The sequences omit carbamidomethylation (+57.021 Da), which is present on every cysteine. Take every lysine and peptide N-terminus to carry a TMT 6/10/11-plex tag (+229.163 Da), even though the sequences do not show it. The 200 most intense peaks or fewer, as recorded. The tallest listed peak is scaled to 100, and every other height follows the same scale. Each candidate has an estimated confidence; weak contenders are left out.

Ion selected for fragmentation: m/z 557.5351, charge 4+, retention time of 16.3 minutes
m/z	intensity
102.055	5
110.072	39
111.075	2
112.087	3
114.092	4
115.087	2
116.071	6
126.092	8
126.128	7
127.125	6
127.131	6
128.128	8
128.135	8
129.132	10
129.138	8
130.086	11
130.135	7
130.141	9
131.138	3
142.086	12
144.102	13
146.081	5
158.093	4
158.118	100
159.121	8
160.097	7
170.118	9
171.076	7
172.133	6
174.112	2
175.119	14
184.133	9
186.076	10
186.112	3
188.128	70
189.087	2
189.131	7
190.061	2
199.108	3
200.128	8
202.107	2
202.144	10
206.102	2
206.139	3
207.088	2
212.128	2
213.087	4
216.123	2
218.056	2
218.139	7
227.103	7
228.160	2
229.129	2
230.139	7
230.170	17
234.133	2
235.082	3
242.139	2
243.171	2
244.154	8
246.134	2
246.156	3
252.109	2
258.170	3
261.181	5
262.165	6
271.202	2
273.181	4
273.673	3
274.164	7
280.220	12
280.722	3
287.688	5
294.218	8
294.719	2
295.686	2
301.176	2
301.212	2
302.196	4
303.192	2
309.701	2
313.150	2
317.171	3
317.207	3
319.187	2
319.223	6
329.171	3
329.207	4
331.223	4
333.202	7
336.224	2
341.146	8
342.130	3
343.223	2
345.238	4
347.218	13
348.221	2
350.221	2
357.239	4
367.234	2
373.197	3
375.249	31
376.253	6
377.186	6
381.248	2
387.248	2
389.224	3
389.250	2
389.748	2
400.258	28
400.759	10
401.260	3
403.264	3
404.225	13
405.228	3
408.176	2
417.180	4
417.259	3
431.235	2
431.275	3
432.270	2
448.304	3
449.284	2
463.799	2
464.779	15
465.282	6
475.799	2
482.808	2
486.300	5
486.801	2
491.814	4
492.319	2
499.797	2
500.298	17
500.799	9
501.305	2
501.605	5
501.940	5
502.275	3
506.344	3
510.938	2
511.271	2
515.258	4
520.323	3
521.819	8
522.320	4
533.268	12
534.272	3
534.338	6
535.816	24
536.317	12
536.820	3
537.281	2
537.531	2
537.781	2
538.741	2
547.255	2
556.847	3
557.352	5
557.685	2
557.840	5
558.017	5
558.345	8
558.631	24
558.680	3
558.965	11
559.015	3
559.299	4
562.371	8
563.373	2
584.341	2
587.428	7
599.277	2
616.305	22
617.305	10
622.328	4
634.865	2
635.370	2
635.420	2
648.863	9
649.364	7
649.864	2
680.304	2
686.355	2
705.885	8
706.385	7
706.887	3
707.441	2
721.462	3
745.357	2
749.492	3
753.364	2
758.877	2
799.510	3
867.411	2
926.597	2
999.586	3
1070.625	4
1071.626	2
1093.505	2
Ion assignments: 102.055 is immonium E | 110.072 is immonium H | 111.075 is immonium H iso1 | 112.087 is immonium R-NH3 | 126.128 is tag reporter | 127.125 is tag reporter | 127.131 is tag reporter | 128.128 is tag reporter | 128.135 is tag reporter | 129.132 is tag reporter | 129.138 is tag reporter | 130.135 is tag reporter | 130.141 is tag reporter | 131.138 is tag reporter | 158.093 is y1-NH3 | 175.119 is y1 | 229.129 is y2-NH3 | 230.170 is whole tag | 246.156 is y2 | 294.218 is b1²⁺ | 294.719 is b1²⁺ iso1 | 341.146 is PEN internal | 342.130 is PDE internal | 400.258 is b3²⁺ | 400.759 is b3²⁺ iso1 | 401.260 is b3²⁺ iso2 | 404.225 is y4 | 405.228 is y4 iso1 | 464.779 is b4²⁺ | 465.282 is b4²⁺ iso1 | 500.298 is b5²⁺ | 500.799 is b5²⁺ iso1 | 501.305 is b5²⁺ iso2 | 515.258 is y5-H2O | 533.268 is y5 | 534.272 is y5 iso1 | 535.816 is b6²⁺ | 536.317 is b6²⁺ iso1 | 536.820 is b6²⁺ iso2 | 584.341 is b7²⁺ | 587.428 is b1 | 616.305 is y6-CH4SO | 617.305 is y6-CH4SO iso1 | 648.863 is b8²⁺ | 649.364 is b8²⁺ iso1 | 649.864 is b8²⁺ iso2 | 680.304 is y6 | 705.885 is b9²⁺ | 706.385 is b9²⁺ iso1 | 706.887 is b9²⁺ iso2 | 753.364 is y7-CH4SO | 799.510 is b3 | 867.411 is y8-CH4SO | 999.586 is b5 | 1070.625 is b6 | 1071.626 is b6 iso1 | 1093.505 is y10-CH4SO
Plausible peptides:
- KPDEAAPENHM[Oxidation]EGTAR | confident, 99%
Modifications: oxidation on M11
Elemental formula: C87[13C]8H153N25[15N]2O32S
Calculated monoisotopic mass: 2226.1105 Da
Backbone bonds with an ion: 13 of 15
Source protein: Zinc fingers and homeoboxes protein 2 (Zhx2, Q8C0C0)
Position in protein: 202-217

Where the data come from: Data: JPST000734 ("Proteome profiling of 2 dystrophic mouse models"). The sample under study is from Mus musculus. Recorded for this sample: strain: C57BL/6 background; material: tibialis anterior muscle; health: mixed: healthy and Duchenne muscular dystrophy models; multiplexed genotypes: wild type, mdx, mdx52 (3 mice each); fraction: IEF fraction 68. The proteins had been digested by trypsin. Run on Q Exactive, fragmented with HCD.